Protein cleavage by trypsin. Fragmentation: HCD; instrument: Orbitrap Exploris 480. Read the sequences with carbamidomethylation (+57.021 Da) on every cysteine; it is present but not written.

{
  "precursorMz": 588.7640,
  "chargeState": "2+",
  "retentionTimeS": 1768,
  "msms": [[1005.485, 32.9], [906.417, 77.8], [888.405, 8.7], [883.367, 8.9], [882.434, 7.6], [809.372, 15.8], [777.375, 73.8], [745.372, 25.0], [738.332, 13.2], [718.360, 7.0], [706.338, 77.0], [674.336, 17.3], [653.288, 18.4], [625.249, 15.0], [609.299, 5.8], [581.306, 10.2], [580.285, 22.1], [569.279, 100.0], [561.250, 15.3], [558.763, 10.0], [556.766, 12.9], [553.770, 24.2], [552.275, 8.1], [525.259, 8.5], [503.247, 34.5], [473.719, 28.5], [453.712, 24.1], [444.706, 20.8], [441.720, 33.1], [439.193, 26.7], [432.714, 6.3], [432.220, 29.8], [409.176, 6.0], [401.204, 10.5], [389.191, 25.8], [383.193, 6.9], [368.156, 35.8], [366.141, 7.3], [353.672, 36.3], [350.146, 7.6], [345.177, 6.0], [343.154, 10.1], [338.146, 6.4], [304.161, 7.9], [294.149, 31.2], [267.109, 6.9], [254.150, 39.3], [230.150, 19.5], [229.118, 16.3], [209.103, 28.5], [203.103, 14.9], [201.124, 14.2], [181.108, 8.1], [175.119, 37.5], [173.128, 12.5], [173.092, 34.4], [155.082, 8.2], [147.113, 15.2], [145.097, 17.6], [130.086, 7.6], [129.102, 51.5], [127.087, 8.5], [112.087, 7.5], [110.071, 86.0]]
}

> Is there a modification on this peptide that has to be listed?
Yes, this peptide has oxidation on M9.

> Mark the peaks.
110.071 [imm H] | 129.102 [y1-H2O+] | 130.086 [y1-NH3+] | 147.113 [y1+] | 203.103 [a2+] | 230.150 [y2-CH4SO+] | 294.149 [y2+] | 338.146 [internal EHA] | 345.177 [y3-CH4SO+] | 350.146 [b3-H2O+] | 368.156 [b3+] | 401.204 [internal AISE] | 409.176 [y3+] | 439.193 [b4+] | 441.720 [y8-CH4SO++] | 473.719 [y8++] | 552.275 [b5+] | 556.766 [precursor-CH4SO++] | 561.250 [y5-CH4SO+] | 625.249 [y5+] | 674.336 [y6-CH4SO+] | 738.332 [y6+] | 745.372 [y7-CH4SO+] | 809.372 [y7+] | 882.434 [y8-CH4SO+] | 883.367 [b8+]

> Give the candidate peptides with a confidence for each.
{"TEHAISEDM[+15.9949]K": "99%"}

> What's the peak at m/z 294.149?
It is y2+ at m/z 294.149: the last 2 residues (MK), charge 1+.

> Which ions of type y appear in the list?
y1, y2, y3, y5, y6, y7 and y8.

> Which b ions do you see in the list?
b3, b4, b5 and b8.

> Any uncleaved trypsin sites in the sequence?
None.